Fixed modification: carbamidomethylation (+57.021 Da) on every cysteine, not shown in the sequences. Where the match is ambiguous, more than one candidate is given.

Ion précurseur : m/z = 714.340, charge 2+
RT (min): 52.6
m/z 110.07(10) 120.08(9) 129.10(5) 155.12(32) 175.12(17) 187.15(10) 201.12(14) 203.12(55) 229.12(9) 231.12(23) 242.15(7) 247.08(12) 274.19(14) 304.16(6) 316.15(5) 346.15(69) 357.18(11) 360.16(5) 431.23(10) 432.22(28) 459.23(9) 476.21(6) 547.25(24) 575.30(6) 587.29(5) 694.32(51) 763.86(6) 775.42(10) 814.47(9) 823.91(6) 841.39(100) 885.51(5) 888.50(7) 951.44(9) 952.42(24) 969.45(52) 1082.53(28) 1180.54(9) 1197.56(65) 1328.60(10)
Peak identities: y1 +R 175.12, y2 +E 304.16, y3 +Q 432.22, y4 +D 547.25, y5 +F 694.32, y6 +F 841.39, y7 +Q 969.45, y8 +L 1082.53, y9 +D 1197.56, y10 +M 1328.60, b2 +VM 231.12, b3 +D 346.15, b4 +L 459.23, b5 +Q 587.29, y7-18 951.44, y7-17 952.42, y9-17 1180.54, a2 203.12, a4 431.23, int. DL-28 201.12, int. DL 229.12, int. LQ 242.15, int. MD 247.08, int. DLQ 357.18, int. MDL 360.16, imm(F) 120.08
Assignment: VMDLQFFDQER, 99%
Mods: none | Formula: C63H94N16O20S | Monoisotopic mass: 1426.6551 Da | Matched intensity: 83% | Organism: Homo sapiens | Neutral mass: 1426.665 Da | Stretches of unproven order: none

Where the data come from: organism=Homo sapiens. Method used for fragmentation: HCD.